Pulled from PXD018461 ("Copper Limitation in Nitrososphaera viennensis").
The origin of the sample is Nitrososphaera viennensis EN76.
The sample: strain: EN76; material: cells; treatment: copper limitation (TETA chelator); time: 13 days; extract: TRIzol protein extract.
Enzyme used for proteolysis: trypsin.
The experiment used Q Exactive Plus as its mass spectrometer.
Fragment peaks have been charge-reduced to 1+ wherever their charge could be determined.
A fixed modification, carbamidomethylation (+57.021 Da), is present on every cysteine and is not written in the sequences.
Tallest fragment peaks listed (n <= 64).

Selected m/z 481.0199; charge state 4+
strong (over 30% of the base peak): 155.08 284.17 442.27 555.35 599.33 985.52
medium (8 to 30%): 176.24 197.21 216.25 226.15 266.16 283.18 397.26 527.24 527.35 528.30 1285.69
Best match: KALEIAGPGVDGTIAMLHK
How sure: 90%
Other candidates: none found
Modifications: none
Error: +0.1 ppm
Matched intensity: 81%
Source protein: Putative ferritin, Dps family protein (dps5, A0A060HW00)
Protein positions: 4-22
Species: Nitrososphaera viennensis
Precursor neutral mass: 1920.050 Da
Order not fixed by the main ion series: K1-E4, A6-V10, D11-I14, H18-K19
Annotation: internal GP = 155.08, y2-H2O+ = 266.16, y2+ = 284.17, y3+ = 397.26, b4+ = 442.27, y4+ = 528.30, b5+ = 555.35, y5+ = 599.33, y9+ = 985.52